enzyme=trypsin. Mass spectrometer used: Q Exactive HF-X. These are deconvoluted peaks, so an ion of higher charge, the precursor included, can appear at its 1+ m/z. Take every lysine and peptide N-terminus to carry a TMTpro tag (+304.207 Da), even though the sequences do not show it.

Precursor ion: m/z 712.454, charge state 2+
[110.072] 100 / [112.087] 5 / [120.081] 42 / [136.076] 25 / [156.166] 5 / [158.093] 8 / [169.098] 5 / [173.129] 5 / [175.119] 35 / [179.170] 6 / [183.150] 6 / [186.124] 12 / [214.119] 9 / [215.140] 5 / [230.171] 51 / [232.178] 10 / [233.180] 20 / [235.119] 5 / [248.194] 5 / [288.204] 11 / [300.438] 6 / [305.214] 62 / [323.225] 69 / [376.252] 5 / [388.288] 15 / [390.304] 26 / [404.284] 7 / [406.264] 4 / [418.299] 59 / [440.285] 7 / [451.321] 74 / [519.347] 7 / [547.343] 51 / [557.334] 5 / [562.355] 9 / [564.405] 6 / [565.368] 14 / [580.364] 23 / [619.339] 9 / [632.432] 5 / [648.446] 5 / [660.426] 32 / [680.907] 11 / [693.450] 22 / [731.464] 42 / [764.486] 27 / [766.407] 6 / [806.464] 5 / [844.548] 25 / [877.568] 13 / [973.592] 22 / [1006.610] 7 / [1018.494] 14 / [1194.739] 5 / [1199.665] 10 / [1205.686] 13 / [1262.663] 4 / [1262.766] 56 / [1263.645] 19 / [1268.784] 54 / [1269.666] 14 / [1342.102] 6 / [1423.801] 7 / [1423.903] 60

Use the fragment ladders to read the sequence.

Precursor (2+) at m/z 712.454: neutral mass 1422.893 Da.

y series (read from the C-terminus; start 19.018, water plus a proton):
y1 451.321: +432.303 = K(+304.21)
y2 580.364: +129.043 = E
y3 693.450: +113.086 = L/I
y4 764.486: +71.036 = A
y5 877.568: +113.082 = L/I
y6 1006.610: +129.042 = E
Going from the last y ion to the whole peptide (MH+): 417.29 = L/I with the terminal +304.21

For the b series, read from the N-terminus and start from a proton (1.007):
b1 418.299: +417.292 = L/I with the terminal +304.21
b2 547.343: +129.044 = E
b3 660.426: +113.083 = L/I
b4 731.464: +71.038 = A
b5 844.548: +113.084 = L/I
b6 973.592: +129.044 = E
The whole peptide (MH+ - H2O) lies 432.30 above the last b ion, matching K(+304.21)

LEIALEK matches; calculated mass 1422.894 Da. The steps do not tell L from I, so the letters chosen there are not shown by the ladders.

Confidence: 0.99
Fragment ions:
tag ion 305.214
a_1 390.304
b_1 418.299
y_1 451.321
a_2 519.347
b_2 547.343
y_2-H2O 562.355
y_2 580.364
a_3 632.432
b_3 660.426
y_3 693.450
b_4 731.464
y_4 764.486
b_5 844.548
y_5 877.568
b_6 973.592
y_6 1006.610
p 1423.903